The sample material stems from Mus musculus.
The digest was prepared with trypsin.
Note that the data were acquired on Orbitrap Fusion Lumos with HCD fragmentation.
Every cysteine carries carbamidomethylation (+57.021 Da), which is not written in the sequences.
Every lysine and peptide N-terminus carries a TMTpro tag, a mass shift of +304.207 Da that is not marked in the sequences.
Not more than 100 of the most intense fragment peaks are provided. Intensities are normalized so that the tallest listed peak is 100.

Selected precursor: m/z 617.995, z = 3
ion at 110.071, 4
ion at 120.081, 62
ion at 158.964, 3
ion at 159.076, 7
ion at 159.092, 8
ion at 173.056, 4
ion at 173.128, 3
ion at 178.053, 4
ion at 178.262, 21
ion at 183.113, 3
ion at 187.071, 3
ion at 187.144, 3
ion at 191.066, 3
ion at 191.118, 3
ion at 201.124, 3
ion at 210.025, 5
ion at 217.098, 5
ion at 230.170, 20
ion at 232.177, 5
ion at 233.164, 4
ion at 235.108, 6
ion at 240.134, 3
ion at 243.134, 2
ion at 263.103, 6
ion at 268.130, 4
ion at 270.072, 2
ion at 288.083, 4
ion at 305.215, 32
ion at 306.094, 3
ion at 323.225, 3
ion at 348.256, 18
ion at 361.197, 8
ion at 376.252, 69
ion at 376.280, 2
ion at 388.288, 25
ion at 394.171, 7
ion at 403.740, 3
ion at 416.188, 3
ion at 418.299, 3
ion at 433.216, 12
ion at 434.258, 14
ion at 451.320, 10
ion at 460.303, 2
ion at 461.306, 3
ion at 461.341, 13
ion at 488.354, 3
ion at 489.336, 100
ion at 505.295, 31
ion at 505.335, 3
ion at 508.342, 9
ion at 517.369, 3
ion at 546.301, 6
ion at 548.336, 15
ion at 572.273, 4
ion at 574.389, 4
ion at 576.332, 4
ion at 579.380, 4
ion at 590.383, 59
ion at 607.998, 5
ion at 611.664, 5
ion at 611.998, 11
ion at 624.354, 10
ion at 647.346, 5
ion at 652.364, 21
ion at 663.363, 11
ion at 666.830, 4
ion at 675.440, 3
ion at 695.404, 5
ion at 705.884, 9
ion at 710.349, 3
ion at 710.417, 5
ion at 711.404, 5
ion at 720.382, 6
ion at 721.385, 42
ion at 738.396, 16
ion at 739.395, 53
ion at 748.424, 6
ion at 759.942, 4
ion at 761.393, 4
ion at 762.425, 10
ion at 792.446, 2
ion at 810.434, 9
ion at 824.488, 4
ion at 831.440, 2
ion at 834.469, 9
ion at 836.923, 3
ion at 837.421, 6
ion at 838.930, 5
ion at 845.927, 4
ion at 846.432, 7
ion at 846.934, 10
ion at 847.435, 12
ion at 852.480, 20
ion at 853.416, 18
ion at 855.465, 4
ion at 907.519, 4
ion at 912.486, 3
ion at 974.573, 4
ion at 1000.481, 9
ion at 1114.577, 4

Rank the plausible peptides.
EAFSLFDKDGD 0.99

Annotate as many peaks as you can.
120.081: Imm-F
173.056: y_2-H2O
191.066: y_2
288.083: y_3-H2O
305.215: tag ion
306.094: y_3
434.258: b_1
505.295: b_2
652.364: b_3
663.363: internal DKD
695.404: internal FDK
711.404: a_4
720.382: y_4-H2O
721.385: b_4-H2O
738.396: y_4
739.395: b_4
810.434: internal FDKD
824.488: a_5
834.469: b_5-H2O
852.480: b_5
853.416: y_5
1114.577: b_7

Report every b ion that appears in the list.
b1, b2, b3, b4, b5 and b7.

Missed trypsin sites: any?
1 missed: after K8.

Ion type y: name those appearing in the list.
y2, y3, y4 and y5.